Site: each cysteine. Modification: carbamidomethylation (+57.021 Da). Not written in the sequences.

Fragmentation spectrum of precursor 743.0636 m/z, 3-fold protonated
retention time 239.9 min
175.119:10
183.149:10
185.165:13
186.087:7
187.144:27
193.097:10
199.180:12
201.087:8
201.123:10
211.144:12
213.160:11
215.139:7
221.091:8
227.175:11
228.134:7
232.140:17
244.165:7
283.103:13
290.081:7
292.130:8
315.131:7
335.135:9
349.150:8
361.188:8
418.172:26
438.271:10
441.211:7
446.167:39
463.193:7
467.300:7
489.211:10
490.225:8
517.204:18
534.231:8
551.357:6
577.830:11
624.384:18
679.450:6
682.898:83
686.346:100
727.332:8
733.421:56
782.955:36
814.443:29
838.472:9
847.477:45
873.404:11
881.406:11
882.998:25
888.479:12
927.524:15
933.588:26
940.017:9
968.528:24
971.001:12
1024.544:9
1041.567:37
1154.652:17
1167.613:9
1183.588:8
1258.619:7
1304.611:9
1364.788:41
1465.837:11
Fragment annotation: y1 = 175.119, int(PL-CO) = 183.149, int(NA) = 186.087, int(GY-CO) = 193.097, int(LL-CO) = 199.180, int(AE) = 201.087, int(VT) = 201.123, int(PL) = 211.144, int(GY) = 221.091, int(LL) = 227.175, int(LN) = 228.134, y2 = 232.140, b3 = 292.130, int(NAE) = 315.131, int(YGN) = 335.135, b4 = 349.150, int(PLLN) = 438.271, b5-NH3 = 446.167, b5 = 463.193, y4 = 490.225, b6-NH3 = 517.204, b6 = 534.231, int(PLLNL) = 551.357, y10++ = 577.830, int(PLLNLK) = 679.450, y12++ = 682.898, y6 = 686.346, y13++ = 733.421, y14++ = 782.955, y7 = 814.443, y15-H2O++ = 838.472, y15++ = 847.477, y16++ = 882.998, y8 = 927.524, y17++ = 940.017, y18++ = 968.528, y9-NH3 = 1024.544, y9 = 1041.567, y10 = 1154.652, y12 = 1364.788, y13 = 1465.837
Leading candidate: AGYGNAEVTPLLNLKPVEEGR, probability 99%
Calculated mass: 2226.1644 Da | Explained intensity: 75% | Backbone bonds with an ion: 15 of 20 | Protein: Survival of motor neuron-related-splicing factor 30 (SMNDC1, O75940) | Precursor neutral mass: 2226.169 Da

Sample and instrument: The sample analysed here came from Homo sapiens. The sample: material: peripheral blood mononuclear cell nuclear extract; treatment: none (nuclear proteome); extract: nuclear extract, FASP digest; method: label-free, SAX fractionation; fraction: SAX pH 11. Frag. method: HCD.